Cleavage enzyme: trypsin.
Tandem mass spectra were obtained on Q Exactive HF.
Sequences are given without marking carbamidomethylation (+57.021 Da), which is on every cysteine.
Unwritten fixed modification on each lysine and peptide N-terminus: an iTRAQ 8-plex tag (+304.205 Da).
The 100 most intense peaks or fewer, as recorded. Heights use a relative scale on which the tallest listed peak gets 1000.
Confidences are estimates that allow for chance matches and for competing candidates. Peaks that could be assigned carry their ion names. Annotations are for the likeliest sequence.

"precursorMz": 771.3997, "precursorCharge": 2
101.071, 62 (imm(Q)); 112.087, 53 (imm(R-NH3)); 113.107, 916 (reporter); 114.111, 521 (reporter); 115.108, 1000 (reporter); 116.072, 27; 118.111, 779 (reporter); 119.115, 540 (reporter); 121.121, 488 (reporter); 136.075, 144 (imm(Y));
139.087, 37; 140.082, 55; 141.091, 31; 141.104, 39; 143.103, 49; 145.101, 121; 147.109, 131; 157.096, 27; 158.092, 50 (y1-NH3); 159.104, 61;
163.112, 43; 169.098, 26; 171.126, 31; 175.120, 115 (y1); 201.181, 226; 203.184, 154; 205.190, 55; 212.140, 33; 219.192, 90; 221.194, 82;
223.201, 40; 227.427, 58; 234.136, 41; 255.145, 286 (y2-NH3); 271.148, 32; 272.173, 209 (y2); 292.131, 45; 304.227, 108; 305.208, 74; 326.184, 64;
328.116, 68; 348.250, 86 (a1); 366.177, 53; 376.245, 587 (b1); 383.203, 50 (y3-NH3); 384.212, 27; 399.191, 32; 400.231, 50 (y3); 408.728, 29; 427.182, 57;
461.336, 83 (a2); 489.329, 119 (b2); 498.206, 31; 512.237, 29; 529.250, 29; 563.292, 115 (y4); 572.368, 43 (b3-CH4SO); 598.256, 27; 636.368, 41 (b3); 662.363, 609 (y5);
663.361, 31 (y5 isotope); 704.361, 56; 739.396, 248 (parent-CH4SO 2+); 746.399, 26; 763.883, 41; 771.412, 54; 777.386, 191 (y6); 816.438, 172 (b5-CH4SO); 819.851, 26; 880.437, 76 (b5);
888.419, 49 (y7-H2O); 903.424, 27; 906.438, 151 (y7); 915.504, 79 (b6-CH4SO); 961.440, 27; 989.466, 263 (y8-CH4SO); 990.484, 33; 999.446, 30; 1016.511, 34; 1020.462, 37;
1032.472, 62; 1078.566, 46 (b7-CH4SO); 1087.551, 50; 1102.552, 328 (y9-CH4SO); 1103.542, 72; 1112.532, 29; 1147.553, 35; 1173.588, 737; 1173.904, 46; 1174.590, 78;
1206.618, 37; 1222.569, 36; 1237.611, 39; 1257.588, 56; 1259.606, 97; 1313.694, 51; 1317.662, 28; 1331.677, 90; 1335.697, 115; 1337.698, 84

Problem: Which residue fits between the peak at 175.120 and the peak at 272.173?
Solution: The gap amounts to 97.053; the matching residue is proline (P) at residue mass 97.053.

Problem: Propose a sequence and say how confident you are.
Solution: ALM(ox)EDVYQPR - 99%

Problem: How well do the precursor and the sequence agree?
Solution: Using the theoretical m/z of 771.4004, one obtains an error of -0.9 ppm.

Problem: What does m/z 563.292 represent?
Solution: m/z 563.292 = y4; the last 4 residues (YQPR), charge 1+.